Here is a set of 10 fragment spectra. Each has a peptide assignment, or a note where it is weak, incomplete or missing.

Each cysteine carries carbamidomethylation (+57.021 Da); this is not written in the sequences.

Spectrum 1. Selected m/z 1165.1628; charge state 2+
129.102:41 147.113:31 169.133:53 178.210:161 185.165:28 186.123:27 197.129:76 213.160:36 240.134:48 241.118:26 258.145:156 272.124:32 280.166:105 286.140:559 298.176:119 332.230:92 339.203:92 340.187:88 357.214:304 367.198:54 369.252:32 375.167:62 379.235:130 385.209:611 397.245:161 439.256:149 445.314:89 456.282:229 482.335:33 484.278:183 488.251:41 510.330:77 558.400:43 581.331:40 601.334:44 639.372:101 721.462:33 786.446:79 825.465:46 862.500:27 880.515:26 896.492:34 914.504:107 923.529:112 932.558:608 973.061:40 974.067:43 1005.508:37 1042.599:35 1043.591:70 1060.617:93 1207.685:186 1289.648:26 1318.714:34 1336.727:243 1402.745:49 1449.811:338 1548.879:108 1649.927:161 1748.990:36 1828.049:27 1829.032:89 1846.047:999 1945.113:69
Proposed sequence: N[+0.9840]GIVVPVTVIEFQPNYIIGKK
Confidence in the match: 0.99
Not ruled out: n/a
Annotated peaks: {"129.102": "y1-H2O+", "147.113": "y1+", "169.133": "int. VP-CO", "185.165": "int. IV-CO", "186.123": "int. GK", "197.129": "int. VP", "213.160": "int. IV", "258.145": "a3+", "280.166": "int. PVT-H2O", "286.140": "b3+", "298.176": "int. PVT", "332.230": "y3+", "357.214": "a4+", "367.198": "b4-H2O+", "369.252": "int. GIVV", "375.167": "int. PNY", "385.209": "b4+", "397.245": "int. VPVT", "445.314": "y4+", "456.282": "a5+", "484.278": "b5+", "488.251": "int. PNYI", "510.330": "int. PVTVI", "558.400": "y5+", "581.331": "b6+", "601.334": "int. PNYII", "639.372": "int. PVTVIE", "721.462": "y6+", "825.465": "y14++", "862.500": "b9-H2O+", "880.515": "b9+", "923.529": "y16++", "932.558": "y8+", "973.061": "y17++", "1043.591": "y9-NH3+", "1060.617": "y9+", "1207.685": "y10+", "1318.714": "y11-H2O+", "1336.727": "y11+", "1449.811": "y12+", "1548.879": "y13+", "1649.927": "y14+", "1748.990": "y15+", "1828.049": "y16-H2O+", "1829.032": "y16-NH3+", "1846.047": "y16+", "1945.113": "y17+"}

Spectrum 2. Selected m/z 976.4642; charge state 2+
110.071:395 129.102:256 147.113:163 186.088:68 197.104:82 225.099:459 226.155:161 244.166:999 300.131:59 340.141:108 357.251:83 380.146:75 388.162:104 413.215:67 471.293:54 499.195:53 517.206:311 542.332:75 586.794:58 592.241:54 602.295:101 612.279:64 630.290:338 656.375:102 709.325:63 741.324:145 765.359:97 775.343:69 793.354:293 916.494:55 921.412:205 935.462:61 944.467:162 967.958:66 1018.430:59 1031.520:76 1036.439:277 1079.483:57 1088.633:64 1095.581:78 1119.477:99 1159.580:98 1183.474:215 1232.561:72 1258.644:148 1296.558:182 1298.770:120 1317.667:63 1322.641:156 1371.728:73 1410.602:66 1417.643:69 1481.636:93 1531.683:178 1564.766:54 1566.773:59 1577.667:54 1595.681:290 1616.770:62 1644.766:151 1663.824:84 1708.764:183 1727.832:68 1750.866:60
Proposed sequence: HSYELYQDM[+15.9949]INANIPK
Confidence in the match: 0.99
Not ruled out: n/a
Annotated peaks: {"110.071": "imm. H", "129.102": "y1-H2O+", "147.113": "y1+", "186.088": "int. NA", "197.104": "a2+", "225.099": "b2+", "226.155": "y2-H2O+", "244.166": "y2+", "300.131": "int. NAN", "357.251": "y3+", "380.146": "int. SYE", "388.162": "b3+", "413.215": "int. INAN", "471.293": "y4+", "499.195": "b4-H2O+", "517.206": "b4+", "542.332": "y5+", "592.241": "b9++", "602.295": "a5+", "612.279": "b5-H2O+", "630.290": "b5+", "656.375": "y6+", "741.324": "b12++", "765.359": "a6+", "775.343": "b6-H2O+", "793.354": "b6+", "916.494": "y8+", "921.412": "b7+", "944.467": "p-CH4SO++", "967.958": "p-NH3++", "1018.430": "b8-H2O+", "1031.520": "y9+", "1036.439": "b8+", "1095.581": "y10-CH4SO+", "1119.477": "b9-CH4SO+", "1159.580": "y10+", "1183.474": "b9+", "1232.561": "b10-CH4SO+", "1258.644": "y11-CH4SO+", "1296.558": "b10+", "1322.641": "y11+", "1371.728": "y12-CH4SO+", "1410.602": "b11+", "1417.643": "b12-CH4SO+", "1481.636": "b12+", "1531.683": "b13-CH4SO+", "1564.766": "y13+", "1577.667": "b13-H2O+", "1595.681": "b13+", "1644.766": "b14-CH4SO+", "1663.824": "y14-CH4SO+", "1708.764": "b14+", "1727.832": "y14+", "1750.866": "y15-CH4SO+"}

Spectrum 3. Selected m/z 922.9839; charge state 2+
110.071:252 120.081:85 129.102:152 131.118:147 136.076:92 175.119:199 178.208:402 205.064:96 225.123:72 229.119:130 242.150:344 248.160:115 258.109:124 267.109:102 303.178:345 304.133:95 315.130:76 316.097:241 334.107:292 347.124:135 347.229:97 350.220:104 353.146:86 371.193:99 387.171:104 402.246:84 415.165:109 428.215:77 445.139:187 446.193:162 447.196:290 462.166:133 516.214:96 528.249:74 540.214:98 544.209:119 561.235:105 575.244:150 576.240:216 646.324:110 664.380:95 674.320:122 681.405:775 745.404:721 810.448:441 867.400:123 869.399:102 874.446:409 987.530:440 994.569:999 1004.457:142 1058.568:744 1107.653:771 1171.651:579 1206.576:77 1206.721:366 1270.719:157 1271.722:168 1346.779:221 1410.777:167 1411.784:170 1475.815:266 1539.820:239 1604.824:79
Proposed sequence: IQEGM[+15.9949]VLAIEPM[+15.9949]VNLR
Confidence in the match: 0.99
Not ruled out: n/a
Annotated peaks: {"175.119": "y1+", "225.123": "b2-NH3+", "242.150": "b2+", "304.133": "int. GM[+15.9949]V", "315.130": "int. QEG", "316.097": "int. EGM[+15.9949]-H2O", "334.107": "int. EGM[+15.9949]", "371.193": "b3+", "402.246": "y3+", "428.215": "b4+", "462.166": "int. QEGM[+15.9949]", "646.324": "a6+", "674.320": "b6+", "681.405": "y6-CH4SO+", "745.404": "y6+", "810.448": "y7-CH4SO+", "874.446": "y7+", "987.530": "y8+", "994.569": "y9-CH4SO+", "1058.568": "y9+", "1107.653": "y10-CH4SO+", "1171.651": "y10+", "1206.721": "y11-CH4SO+", "1270.719": "y11+", "1271.722": "y11+ 13C", "1410.777": "y13-CH4SO+", "1411.784": "y13-CH4SO+ 13C", "1539.820": "y14-CH4SO+"}

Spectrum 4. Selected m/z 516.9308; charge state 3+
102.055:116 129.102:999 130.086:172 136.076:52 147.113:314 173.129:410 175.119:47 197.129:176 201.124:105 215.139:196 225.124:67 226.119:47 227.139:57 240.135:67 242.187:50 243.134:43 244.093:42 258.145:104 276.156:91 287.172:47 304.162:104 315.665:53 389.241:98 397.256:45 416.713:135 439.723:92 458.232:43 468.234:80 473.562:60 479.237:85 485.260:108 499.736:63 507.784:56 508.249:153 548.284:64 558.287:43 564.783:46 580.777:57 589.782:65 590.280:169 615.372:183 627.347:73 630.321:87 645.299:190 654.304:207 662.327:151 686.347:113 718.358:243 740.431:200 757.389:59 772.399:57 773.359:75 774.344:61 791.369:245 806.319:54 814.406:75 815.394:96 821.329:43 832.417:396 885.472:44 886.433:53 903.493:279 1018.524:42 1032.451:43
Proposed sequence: no reliable match

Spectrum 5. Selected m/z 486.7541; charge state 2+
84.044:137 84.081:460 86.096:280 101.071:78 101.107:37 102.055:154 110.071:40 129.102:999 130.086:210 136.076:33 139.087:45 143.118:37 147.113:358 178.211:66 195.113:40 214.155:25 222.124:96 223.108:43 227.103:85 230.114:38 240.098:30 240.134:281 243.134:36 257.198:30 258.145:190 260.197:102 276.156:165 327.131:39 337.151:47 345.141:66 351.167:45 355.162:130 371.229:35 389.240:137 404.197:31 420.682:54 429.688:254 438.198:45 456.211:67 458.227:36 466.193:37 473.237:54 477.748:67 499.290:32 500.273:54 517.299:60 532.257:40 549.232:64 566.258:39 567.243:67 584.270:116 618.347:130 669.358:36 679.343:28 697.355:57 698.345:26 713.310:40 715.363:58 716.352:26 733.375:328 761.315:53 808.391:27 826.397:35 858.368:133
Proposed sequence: [-18.0106]-EKDTQIEK
Confidence in the match: 0.99
Not ruled out: n/a
Annotated peaks: {"84.044": "a1+", "84.081": "imm. K-NH3", "86.096": "imm. L/I", "101.071": "imm. Q", "101.107": "imm. K", "102.055": "imm. E", "129.102": "y1-H2O+", "130.086": "y1-NH3+", "147.113": "y1+", "222.124": "b2-H2O+", "223.108": "b2-NH3+", "230.114": "int. TQ", "240.134": "b2+", "243.134": "int. IE", "258.145": "y2-H2O+", "276.156": "y2+", "327.131": "int. DTQ-H2O", "337.151": "b3-H2O+", "345.141": "int. DTQ", "355.162": "b3+", "371.229": "y3-H2O+", "389.240": "y3+", "438.198": "b4-H2O+", "456.211": "b4+", "458.227": "int. DTQI", "473.237": "int. KDTQ", "477.748": "p-H2O++", "499.290": "y4-H2O+", "500.273": "y4-NH3+", "517.299": "y4+", "566.258": "b5-H2O+", "567.243": "b5-NH3+", "584.270": "b5+", "618.347": "y5+", "669.358": "a6+", "679.343": "b6-H2O+", "697.355": "b6+", "715.363": "y6-H2O+", "716.352": "y6-NH3+", "733.375": "y6+", "808.391": "b7-H2O+", "826.397": "b7+"}

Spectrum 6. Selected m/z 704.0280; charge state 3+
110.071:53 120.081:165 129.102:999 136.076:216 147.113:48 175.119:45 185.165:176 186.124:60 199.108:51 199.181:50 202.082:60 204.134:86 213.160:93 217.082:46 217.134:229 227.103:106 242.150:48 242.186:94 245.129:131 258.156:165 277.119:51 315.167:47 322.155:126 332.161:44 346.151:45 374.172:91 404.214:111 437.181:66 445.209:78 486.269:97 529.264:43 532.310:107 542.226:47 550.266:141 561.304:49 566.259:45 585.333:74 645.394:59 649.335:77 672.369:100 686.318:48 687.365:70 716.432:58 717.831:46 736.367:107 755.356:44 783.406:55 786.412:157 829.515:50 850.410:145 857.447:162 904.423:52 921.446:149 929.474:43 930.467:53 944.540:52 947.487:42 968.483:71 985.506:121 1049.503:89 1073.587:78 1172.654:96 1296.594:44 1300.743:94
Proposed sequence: LVSNFGLSEIQANSVLDM[+15.9949]R as its M+1 isotope
Confidence in the match: 0.99
Not ruled out: n/a
Annotated peaks: {"120.081": "imm. F", "175.119": "y1+", "185.165": "a2+", "213.160": "b2+", "258.156": "y2-CH4SO+", "322.155": "y2+", "437.181": "y3+", "486.269": "y4-CH4SO+", "550.266": "y4+", "561.304": "b5+", "585.333": "y5-CH4SO+", "649.335": "y5+", "672.369": "y6-CH4SO+", "736.367": "y6+", "786.412": "y7-CH4SO+", "850.410": "y7+", "857.447": "y8-CH4SO+", "904.423": "y8-NH3+", "921.446": "y8+", "929.474": "b9-H2O+", "930.467": "b9-H2O+ 13C", "947.487": "b9+", "985.506": "y9-CH4SO+", "1049.503": "y9+"}

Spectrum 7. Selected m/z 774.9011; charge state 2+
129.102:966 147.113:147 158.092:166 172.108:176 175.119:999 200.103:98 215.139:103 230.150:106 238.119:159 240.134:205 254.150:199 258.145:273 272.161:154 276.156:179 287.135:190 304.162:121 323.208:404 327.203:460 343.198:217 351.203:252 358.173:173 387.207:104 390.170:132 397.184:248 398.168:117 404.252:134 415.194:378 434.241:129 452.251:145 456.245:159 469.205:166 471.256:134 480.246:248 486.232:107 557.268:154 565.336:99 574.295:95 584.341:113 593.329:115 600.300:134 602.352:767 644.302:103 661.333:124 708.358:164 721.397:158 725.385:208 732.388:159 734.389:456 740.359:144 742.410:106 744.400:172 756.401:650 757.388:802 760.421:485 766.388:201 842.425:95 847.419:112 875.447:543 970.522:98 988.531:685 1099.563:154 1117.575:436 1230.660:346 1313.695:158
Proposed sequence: unassigned

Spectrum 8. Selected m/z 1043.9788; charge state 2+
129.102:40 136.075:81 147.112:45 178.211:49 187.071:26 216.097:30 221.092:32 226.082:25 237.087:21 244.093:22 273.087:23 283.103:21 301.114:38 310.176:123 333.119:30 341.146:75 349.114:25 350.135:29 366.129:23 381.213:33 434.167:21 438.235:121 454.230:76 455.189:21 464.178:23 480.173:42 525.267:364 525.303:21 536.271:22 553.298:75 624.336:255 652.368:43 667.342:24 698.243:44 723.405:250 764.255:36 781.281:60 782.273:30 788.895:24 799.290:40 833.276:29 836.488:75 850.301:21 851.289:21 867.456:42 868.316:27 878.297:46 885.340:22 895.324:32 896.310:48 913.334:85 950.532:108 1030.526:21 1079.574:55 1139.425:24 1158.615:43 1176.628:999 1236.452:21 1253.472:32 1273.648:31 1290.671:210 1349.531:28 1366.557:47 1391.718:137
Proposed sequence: no confident match

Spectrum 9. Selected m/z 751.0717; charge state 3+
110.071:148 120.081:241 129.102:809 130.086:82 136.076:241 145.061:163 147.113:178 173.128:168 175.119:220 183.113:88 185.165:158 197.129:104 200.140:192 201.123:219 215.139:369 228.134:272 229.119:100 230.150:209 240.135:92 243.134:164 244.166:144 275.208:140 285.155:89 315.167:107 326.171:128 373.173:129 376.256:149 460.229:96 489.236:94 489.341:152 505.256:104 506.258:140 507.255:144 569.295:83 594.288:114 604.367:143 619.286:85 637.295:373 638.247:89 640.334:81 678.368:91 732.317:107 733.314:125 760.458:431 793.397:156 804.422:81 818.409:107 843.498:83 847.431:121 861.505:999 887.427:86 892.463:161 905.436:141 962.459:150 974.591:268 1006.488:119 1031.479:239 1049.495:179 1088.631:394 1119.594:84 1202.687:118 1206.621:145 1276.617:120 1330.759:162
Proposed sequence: no confident match

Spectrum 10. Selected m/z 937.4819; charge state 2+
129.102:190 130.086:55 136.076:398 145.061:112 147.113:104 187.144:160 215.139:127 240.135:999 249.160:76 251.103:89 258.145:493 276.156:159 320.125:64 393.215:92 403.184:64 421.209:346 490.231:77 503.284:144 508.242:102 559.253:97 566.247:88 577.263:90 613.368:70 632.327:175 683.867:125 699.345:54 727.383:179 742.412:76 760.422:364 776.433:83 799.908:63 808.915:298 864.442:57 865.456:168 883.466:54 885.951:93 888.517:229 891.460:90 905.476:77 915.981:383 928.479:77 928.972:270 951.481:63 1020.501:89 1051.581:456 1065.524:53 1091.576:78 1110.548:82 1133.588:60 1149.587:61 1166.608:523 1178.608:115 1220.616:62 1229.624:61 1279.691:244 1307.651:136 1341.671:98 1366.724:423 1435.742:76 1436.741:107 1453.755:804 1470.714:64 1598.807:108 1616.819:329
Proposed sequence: [+42.0106]-TLYSSLDYKKENIEK as its M+1 isotope
Confidence in the match: 0.99
Not ruled out: n/a
Annotated peaks: {"129.102": "y1-H2O+", "130.086": "y1-NH3+", "136.076": "imm. Y", "147.113": "y1+", "251.103": "int. YS", "258.145": "y2-H2O+", "276.156": "y2+", "403.184": "int. SSLD", "503.284": "y4+", "632.327": "y5+", "683.867": "y11++", "727.383": "y12++", "742.412": "y6-H2O+", "760.422": "y6+", "799.908": "y13-H2O++", "808.915": "y13++", "865.456": "y14++", "888.517": "y7+", "928.479": "p-NH3++", "928.972": "p-NH3++ 13C", "1051.581": "y8+", "1149.587": "y9-NH3+", "1166.608": "y9+", "1279.691": "y10+", "1366.724": "y11+", "1435.742": "y12-H2O+", "1436.741": "y12-NH3+", "1453.755": "y12+", "1598.807": "y13-H2O+", "1616.819": "y13+"}

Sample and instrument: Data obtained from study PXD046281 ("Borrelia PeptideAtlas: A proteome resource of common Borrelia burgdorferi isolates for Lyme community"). The analysed material came from Borreliella burgdorferi.